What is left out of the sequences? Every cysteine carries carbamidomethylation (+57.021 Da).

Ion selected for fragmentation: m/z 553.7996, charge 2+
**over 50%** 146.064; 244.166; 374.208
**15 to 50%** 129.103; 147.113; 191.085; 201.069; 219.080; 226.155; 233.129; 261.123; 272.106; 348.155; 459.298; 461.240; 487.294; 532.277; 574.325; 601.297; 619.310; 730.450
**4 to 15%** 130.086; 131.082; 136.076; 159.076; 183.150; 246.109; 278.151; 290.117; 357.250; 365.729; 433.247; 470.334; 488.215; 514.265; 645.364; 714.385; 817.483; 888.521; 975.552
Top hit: MSASPYLIPK - very strong
Monoisotopic mass: 1105.5842 Da | Precursor mass error: +0.4 ppm | Backbone bonds with an ion: 8 of 9 | Neutral mass: 1105.585 Da | Termini: one end was not made by the enzyme
Fragment matches: y1-H2O 129.103; y1-NH3 130.086; int(SA-CO) 131.082; immonium Y 136.076; y1 147.113; int(SA) 159.076; a2 191.085; b2-H2O 201.069; b2 219.080; y2-H2O 226.155; int(PY-CO) 233.129; y2 244.166; int(SAS) 246.109; int(PY) 261.123; b3-H2O 272.106; b3 290.117; int(SPY) 348.155; y3 357.250; y6^2 365.729; int(PYL) 374.208; int(SPYL) 461.240; y4 470.334; int(PYLI) 487.294; y6 730.450; y7 817.483; y8 888.521; y9 975.552

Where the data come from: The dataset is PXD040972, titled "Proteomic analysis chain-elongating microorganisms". The proteins were cleaved with trypsin. The instrument was Q Exactive, and the fragmentation method was HCD.